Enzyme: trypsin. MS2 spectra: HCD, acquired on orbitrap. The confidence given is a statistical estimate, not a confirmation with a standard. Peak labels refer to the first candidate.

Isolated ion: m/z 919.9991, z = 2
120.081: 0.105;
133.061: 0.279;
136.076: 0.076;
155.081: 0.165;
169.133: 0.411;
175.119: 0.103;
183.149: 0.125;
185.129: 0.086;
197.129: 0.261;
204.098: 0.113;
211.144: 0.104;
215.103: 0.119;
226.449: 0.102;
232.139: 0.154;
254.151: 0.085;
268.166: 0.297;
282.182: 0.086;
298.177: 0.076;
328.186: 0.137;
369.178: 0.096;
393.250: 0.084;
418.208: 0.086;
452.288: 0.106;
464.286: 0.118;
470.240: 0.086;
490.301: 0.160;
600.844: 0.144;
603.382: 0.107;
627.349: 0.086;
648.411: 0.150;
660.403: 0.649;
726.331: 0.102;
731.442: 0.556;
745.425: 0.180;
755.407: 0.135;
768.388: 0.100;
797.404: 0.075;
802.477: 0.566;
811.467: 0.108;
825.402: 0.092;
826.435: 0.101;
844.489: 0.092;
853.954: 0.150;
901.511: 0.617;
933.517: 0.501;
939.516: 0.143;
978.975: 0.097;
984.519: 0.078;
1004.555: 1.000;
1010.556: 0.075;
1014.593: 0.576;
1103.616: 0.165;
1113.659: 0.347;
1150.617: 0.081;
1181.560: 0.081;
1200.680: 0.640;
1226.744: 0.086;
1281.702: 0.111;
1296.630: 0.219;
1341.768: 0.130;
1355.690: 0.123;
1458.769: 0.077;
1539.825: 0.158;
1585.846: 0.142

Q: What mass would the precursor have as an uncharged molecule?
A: First m/z − 1.00728, then × 2: 1837.984 Da.

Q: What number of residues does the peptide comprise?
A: The peptide has 18 residues.

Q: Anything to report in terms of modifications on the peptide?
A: Nope.

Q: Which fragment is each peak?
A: 175.119 [y1] | 232.139 [y2] | 418.208 [y4] | 745.425 [y7] | 844.489 [y8] | 901.511 [y9] | 1014.593 [y10] | 1113.659 [y11] | 1226.744 [y12] | 1341.768 [y13] | 1585.846 [y15] | 155.081 [b2] | 254.151 [b3] | 369.178 [b4] | 726.331 [b7] | 825.402 [b8] | 627.349 [y6-NH3] | 797.404 [a8] | 328.186 [int DLV]

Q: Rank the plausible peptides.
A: GPVDEDLVLGVTLIADGR
Reliability: 99%